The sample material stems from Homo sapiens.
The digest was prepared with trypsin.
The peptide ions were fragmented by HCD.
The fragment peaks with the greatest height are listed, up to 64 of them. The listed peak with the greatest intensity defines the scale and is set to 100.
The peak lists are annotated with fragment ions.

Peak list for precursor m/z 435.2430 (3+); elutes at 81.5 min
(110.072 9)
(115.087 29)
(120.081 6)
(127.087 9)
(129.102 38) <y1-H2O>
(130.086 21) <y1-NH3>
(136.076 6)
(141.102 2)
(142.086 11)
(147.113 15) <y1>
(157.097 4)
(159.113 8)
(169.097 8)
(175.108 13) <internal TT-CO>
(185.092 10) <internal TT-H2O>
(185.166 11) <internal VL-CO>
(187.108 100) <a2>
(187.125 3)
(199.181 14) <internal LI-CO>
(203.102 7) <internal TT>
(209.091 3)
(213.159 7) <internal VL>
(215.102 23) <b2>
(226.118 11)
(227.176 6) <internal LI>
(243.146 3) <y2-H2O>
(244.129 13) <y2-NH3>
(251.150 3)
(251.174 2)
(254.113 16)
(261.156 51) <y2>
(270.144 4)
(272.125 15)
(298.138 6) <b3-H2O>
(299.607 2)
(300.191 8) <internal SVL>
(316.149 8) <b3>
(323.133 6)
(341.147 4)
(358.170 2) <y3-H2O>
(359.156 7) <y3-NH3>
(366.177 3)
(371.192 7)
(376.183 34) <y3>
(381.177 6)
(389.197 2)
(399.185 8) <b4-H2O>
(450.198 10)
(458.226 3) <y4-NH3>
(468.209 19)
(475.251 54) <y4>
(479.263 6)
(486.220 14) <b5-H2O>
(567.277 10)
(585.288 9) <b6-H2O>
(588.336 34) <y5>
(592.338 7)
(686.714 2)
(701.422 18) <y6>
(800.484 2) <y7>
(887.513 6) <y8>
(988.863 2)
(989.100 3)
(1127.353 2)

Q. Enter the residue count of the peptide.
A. 12 residues long.

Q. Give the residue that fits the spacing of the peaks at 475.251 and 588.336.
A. The gap amounts to 113.085; the matching residue is leucine or isoleucine (L/I) at residue mass 113.084.

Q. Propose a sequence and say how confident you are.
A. DVTTSVLIVN[+0.9840]NK (confident, 98%)

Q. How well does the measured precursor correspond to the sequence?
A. The mass error is +3.1 ppm, as the calculated m/z is 435.2416.

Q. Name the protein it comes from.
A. Glycine N-methyltransferase (GNMT, Q14749), residues 204 to 215.

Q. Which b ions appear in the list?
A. b2 and b3.